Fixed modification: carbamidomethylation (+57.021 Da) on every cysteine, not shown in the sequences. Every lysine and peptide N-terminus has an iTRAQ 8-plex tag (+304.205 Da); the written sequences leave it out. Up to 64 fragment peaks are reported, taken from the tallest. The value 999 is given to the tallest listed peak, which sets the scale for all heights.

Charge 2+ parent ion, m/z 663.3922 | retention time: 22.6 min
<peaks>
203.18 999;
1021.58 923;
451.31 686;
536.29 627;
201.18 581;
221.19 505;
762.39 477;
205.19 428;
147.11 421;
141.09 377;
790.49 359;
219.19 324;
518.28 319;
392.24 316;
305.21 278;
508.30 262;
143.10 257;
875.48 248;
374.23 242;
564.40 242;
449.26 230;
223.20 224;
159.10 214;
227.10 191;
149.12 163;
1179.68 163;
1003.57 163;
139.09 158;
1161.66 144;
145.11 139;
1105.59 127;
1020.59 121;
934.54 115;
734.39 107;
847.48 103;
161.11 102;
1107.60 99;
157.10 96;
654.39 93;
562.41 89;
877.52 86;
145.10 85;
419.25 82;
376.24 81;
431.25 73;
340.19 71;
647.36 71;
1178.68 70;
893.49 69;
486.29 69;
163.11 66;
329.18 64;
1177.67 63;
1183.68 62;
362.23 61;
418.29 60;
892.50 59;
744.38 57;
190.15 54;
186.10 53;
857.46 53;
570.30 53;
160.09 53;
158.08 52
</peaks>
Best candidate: SGSPELK
Match confidence: 40%
Alternatives: SGSPLEK - 35%
Matched peaks under the best match:
<peaks>
203.18 999 none;
1021.58 923 none;
451.31 686 y1;
536.29 627 b3;
201.18 581 none;
221.19 505 none;
762.39 477 b5;
205.19 428 none;
147.11 421 none;
141.09 377 none;
790.49 359 y4;
219.19 324 none;
518.28 319 b3-18;
392.24 316 b1;
305.21 278 tag ion;
508.30 262 a3;
143.10 257 none;
875.48 248 b6;
374.23 242 none;
564.40 242 y2;
449.26 230 b2;
223.20 224 none;
159.10 214 none;
227.10 191 none;
149.12 163 none;
1179.68 163 none;
1003.57 163 none;
139.09 158 none;
1161.66 144 none;
145.11 139 none;
1105.59 127 none;
1020.59 121 none;
934.54 115 y6;
734.39 107 a5;
847.48 103 a6;
161.11 102 none;
1107.60 99 none;
157.10 96 none;
654.39 93 precursor-18^2;
562.41 89 none;
877.52 86 y5;
145.10 85 none;
419.25 82 none;
376.24 81 none;
431.25 73 b2-18;
340.19 71 none;
647.36 71 none;
1178.68 70 none;
893.49 69 none;
486.29 69 none;
163.11 66 none;
329.18 64 none;
1177.67 63 none;
1183.68 62 none;
362.23 61 none;
418.29 60 none;
892.50 59 none;
744.38 57 b5-18;
190.15 54 none;
186.10 53 none;
857.46 53 b6-18;
570.30 53 none;
160.09 53 none;
158.08 52 none
</peaks>

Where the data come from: The biological source of the sample is Sus scrofa domesticus. Muscle lysed in SDS/urea buffer with PMSF, reduced with TCEP, alkylated with iodoacetamide, trypsin digested, iTRAQ 8-plex labelled, pooled and fractionated; nano-LC-MS/MS on an Orbitrap instrument. Proteins were proteolysed with trypsin. Acquired on Orbitrap Fusion with HCD.